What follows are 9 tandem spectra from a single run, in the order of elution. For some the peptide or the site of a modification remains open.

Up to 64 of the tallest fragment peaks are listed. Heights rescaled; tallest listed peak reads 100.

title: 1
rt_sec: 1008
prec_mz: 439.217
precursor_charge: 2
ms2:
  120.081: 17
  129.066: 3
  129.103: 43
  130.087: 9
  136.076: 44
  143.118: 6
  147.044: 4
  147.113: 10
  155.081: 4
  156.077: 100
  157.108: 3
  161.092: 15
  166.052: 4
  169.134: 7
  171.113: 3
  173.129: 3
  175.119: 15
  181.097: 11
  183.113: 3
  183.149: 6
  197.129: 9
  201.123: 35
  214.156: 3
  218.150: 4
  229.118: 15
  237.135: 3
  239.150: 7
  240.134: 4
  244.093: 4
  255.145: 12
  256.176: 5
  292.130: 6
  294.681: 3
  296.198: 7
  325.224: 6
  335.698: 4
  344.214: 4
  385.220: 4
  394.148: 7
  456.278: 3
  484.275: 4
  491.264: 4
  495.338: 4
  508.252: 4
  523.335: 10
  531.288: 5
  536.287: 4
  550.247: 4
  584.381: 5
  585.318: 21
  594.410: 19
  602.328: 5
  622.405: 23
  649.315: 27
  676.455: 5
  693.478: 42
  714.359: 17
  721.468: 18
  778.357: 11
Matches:
  VEVRPMM(ox) (0.40)
  VEVRPM(ox)M (0.35)
  something else (0.25)
Localization is not certain.
Observed mass: 876.419 Da
Assignments (top candidate): y(1) (166.052), a(2) (201.123), b(2) (229.118), y(3) (394.148), y(4) (550.247), y(5)-64 (585.318), y(5) (649.315), y(6)-64 (714.359), y(6) (778.357)

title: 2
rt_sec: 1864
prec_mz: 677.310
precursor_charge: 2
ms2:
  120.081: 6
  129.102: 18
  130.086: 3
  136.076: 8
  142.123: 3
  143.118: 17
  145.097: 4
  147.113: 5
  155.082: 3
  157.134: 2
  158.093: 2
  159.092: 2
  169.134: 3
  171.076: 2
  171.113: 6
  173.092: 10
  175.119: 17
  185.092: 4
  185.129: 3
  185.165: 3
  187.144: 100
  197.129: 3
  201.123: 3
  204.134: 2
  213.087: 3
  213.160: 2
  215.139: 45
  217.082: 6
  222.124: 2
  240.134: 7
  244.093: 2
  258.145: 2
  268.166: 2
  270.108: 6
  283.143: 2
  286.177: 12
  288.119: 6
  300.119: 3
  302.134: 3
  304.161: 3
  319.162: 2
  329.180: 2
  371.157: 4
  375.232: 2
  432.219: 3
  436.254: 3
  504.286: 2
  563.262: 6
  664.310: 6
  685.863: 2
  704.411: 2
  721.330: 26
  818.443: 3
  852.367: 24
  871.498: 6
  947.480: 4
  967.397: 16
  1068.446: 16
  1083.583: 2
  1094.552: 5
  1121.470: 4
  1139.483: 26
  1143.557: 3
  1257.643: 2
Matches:
  TLATDMGTMQER (0.99)
PTMs: none
Formula: C53H92N16O21S2
Organism: Mus musculus
Observed mass: 1352.605 Da
Assignments: int AT-28 (145.097), int AT-18 (155.082), int LA-28 (157.134), y(1)-17 (158.093), int AT (173.092), y(1) (175.119), int LA (185.129), a(2) (187.144), b(2)-18 (197.129), b(2) (215.139), int TD (217.082), b(3)-18 (268.166), int ATD-18 (270.108), b(3) (286.177), int ATD (288.119), y(2) (304.161), y(3) (432.219), y(4) (563.262), y(5) (664.310), y(6) (721.330), y(7) (852.367), y(8) (967.397), y(9) (1068.446), y(10)-18 (1121.470), y(10) (1139.483)

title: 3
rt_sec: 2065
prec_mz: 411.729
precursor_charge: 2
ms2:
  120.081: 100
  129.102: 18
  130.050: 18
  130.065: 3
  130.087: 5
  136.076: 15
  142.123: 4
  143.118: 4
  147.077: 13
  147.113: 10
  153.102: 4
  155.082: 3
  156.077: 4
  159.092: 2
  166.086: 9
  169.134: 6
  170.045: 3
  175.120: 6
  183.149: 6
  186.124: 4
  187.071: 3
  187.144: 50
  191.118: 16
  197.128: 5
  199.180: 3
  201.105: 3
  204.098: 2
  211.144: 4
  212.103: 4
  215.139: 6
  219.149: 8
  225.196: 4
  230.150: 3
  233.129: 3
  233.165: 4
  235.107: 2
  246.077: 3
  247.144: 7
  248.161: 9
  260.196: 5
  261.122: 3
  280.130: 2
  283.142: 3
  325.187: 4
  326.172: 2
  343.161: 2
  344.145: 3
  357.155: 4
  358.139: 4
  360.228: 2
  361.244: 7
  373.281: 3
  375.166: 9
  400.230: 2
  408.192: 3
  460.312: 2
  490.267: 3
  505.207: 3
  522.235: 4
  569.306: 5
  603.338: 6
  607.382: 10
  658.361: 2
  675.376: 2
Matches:
  FGKPINF (0.50)
  something else (0.50)
Observed mass: 821.443 Da
Assignments: imm F (120.081), y(1) (166.086), y(2) (280.130), int PIN (325.187), y(4) (490.267), y(6)-17 (658.361), y(6) (675.376)

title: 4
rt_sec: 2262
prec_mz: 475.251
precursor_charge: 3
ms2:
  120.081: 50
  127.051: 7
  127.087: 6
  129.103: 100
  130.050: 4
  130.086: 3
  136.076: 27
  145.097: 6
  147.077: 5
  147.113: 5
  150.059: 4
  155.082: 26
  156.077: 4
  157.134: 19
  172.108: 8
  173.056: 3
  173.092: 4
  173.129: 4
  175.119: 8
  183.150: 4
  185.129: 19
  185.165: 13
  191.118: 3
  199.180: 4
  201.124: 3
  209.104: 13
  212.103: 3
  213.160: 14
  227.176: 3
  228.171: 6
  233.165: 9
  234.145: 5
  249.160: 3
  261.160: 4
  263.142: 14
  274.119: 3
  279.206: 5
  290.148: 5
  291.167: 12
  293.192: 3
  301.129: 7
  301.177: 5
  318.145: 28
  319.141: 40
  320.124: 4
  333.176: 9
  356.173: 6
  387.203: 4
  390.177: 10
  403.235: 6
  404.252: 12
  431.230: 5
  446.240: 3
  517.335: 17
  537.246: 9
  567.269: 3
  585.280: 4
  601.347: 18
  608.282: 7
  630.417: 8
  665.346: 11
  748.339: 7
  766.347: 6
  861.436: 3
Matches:
  VKPGYLGTAFAHY (0.99)
PTMs: none
Formula: C69H98N16O17
Organism: Mus musculus
Observed mass: 1422.731 Da
Assignments: imm F (120.081), imm Y (136.076), b(2) (228.171), int AFA (290.148), y(2)-18 (301.129), int PGY (318.145), y(2) (319.141), int FAH (356.173), y(3) (390.177), int PGYL (431.230), int KPGY (446.240), y(4) (537.246), y(5) (608.282), y(7)-18 (748.339), y(7) (766.347)

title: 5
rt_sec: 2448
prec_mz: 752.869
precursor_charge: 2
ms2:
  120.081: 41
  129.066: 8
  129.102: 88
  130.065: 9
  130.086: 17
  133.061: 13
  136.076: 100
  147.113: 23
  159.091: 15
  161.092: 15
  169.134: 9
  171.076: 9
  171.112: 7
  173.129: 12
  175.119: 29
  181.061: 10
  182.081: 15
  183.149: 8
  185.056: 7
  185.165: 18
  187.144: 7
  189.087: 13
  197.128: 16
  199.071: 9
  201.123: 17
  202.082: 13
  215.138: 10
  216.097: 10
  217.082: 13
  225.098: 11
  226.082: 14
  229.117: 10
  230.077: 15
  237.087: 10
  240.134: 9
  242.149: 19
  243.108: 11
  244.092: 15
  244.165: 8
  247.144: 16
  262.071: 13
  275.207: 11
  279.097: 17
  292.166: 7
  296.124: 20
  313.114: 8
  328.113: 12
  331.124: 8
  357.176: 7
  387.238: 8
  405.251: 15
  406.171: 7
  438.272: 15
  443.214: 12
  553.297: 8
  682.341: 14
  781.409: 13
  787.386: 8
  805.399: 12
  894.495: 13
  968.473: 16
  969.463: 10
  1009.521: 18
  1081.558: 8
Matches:
  KLYPSESYLQNY (0.95)
PTMs: none
Formula: C70H101N15O22
Organism: Mus musculus
Observed mass: 1503.723 Da
Assignments: imm Y (136.076), y(1) (182.081), y(2)-17 (279.097), y(2) (296.124), b(3)-18 (387.238), b(3) (405.251), y(3)-18 (406.171), b(8) (968.473), b(9) (1081.558)

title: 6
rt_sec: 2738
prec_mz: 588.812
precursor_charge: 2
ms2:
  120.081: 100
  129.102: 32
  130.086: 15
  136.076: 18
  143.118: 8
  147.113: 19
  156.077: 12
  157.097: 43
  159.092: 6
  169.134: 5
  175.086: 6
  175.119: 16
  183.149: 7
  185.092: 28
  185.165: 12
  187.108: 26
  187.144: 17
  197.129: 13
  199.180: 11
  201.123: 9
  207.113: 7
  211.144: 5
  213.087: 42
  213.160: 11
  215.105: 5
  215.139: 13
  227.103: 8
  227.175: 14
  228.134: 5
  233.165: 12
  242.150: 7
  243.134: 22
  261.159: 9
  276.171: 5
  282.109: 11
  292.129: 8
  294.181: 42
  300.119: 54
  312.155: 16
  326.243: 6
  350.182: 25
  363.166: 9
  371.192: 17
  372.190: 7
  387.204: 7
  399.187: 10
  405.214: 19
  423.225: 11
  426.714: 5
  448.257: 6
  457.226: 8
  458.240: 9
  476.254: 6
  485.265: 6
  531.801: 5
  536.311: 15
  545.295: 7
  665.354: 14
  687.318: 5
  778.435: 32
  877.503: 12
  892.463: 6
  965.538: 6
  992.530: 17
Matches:
  SPDVLEIEFK (0.99)
PTMs: none
Formula: C54H85N11O18
Organism: Mus musculus
Observed mass: 1175.609 Da
Assignments: imm F (120.081), y(1)-18 (129.102), y(1)-17 (130.086), y(1) (147.113), a(2) (157.097), b(2) (185.092), int VL-28 (185.165), int PD (213.087), int VL (213.160), int LE-28 (215.139), int LE (243.134), y(2)-18 (276.171), b(3)-18 (282.109), y(2) (294.181), b(3) (300.119), int PDV (312.155), a(4) (371.192), b(4) (399.187), y(3)-18 (405.214), y(3) (423.225), int DVLE (457.226), y(4) (536.311), y(9)^2 (545.295), y(5) (665.354), y(6) (778.435), y(7) (877.503), y(8) (992.530)

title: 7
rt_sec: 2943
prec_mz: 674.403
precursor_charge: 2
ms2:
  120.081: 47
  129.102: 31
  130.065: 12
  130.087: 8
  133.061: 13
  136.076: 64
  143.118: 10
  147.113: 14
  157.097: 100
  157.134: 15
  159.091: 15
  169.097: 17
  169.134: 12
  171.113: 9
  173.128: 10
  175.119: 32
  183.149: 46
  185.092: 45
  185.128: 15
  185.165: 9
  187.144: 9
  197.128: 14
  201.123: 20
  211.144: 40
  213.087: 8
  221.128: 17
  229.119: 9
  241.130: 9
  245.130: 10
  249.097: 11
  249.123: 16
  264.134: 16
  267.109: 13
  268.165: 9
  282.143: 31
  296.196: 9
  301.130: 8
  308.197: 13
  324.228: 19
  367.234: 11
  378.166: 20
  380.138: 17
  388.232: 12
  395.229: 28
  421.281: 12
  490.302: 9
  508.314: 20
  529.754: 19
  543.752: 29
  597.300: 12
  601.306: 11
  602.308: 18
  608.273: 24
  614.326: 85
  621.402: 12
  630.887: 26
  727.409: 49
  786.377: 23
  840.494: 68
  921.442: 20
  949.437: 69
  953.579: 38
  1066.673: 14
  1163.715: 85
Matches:
  SPPLLLLPENVR (0.99)
PTMs: none
Formula: C62H106N16O17
Organism: Mus musculus
Observed mass: 1346.791 Da
Assignments: a(2) (157.097), y(1) (175.119), int PL-28 (183.149), b(2) (185.092), int PL (211.144), b(3)-18 (264.134), b(3) (282.143), int PPL (308.197), int PLL (324.228), a(4) (367.234), y(3) (388.232), b(4) (395.229), int PPLL (421.281), b(5)-18 (490.302), b(5) (508.314), y(5)-17 (597.300), y(5) (614.326), b(6) (621.402), y(11)^2 (630.887), y(6) (727.409), y(7) (840.494), y(8) (953.579), y(10) (1163.715)

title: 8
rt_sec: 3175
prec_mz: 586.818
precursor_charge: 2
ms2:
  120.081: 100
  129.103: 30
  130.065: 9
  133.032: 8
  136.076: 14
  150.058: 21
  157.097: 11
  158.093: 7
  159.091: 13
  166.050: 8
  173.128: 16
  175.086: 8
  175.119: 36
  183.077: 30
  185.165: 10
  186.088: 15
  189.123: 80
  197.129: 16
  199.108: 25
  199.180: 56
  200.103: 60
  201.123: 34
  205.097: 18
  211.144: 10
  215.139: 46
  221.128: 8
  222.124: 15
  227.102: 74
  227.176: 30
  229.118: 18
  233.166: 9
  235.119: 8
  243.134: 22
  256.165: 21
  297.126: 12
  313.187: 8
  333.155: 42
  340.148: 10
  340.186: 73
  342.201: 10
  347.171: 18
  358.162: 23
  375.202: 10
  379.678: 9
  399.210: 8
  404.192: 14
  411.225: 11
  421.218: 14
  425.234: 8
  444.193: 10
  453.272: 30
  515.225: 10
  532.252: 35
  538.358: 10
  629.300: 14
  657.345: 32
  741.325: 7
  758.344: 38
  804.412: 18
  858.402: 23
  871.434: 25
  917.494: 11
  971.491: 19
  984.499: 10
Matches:
  AQFGQPEILLG (0.99)
PTMs: none
Formula: C54H85N13O16
Organism: Mus musculus
Observed mass: 1171.621 Da
Assignments: imm F (120.081), b(2)-17 (183.077), y(2) (189.123), b(2) (200.103), int QFG (333.155), int PEI (340.186), b(3) (347.171), b(4) (404.192), int PEIL (453.272), b(5)-17 (515.225), b(5) (532.252), b(6) (629.300), b(7)-17 (741.325), b(7) (758.344), b(8) (871.434)

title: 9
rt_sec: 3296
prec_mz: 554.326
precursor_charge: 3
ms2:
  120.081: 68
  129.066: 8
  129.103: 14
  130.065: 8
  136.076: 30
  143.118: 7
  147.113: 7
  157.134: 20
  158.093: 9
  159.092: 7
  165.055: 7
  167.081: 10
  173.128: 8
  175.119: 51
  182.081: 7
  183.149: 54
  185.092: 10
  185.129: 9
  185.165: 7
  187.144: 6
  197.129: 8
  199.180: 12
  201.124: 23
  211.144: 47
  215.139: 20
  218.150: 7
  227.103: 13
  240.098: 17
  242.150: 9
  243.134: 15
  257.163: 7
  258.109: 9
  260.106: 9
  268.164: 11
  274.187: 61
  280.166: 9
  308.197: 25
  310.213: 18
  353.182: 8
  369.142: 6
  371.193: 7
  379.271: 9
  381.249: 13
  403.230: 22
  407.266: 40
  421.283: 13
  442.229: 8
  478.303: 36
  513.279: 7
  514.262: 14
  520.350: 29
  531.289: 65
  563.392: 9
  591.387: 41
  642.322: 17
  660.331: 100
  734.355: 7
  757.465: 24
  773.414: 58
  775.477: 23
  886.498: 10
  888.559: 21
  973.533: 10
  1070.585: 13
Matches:
  LPPLVAPSLLEQEVR (0.98)
PTMs: none
Formula: C76H129N19O22
Organism: Mus musculus
Observed mass: 1659.956 Da
Assignments: y(1)-17 (158.093), int PS-18 (167.081), int SL-28 (173.128), y(1) (175.119), a(2) (183.149), int PS (185.092), int SL (201.124), b(2) (211.144), int LE-28 (215.139), int EQ-18 (240.098), int LE (243.134), y(2)-17 (257.163), int EQ (258.109), int VAP (268.164), y(2) (274.187), b(3) (308.197), int PLV (310.213), int LEQ-18 (353.182), int LEQ (371.193), int PLVA (381.249), y(3) (403.230), int PPLV (407.266), b(4) (421.283), int PPLVA (478.303), y(4)-18 (513.279), y(4)-17 (514.262), b(5) (520.350), y(4) (531.289), a(6) (563.392), b(6) (591.387), y(5)-18 (642.322), y(5) (660.331), b(8)-18 (757.465), y(6) (773.414), b(8) (775.477), y(7) (886.498), b(9) (888.559), y(8) (973.533), y(9) (1070.585)

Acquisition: The sample is from Mus musculus. The study examines how loss of complex I subunit NDUFS4, in a mouse model of Leigh syndrome, affects complex I structure, assembly and function. This dataset gives label-free relative quantification of proteins in kidney mitochondrial membranes from wild-type and ndufs4 knockout littermates, with repeated injections of one sample per genotype. Sample conditions: material: kidney mitochondrial membranes; genotype: wild type; health: healthy; time: age 4-5 weeks. enzyme=trypsin. Peptides were fragmented with HCD and the spectra were recorded on Q Exactive HF.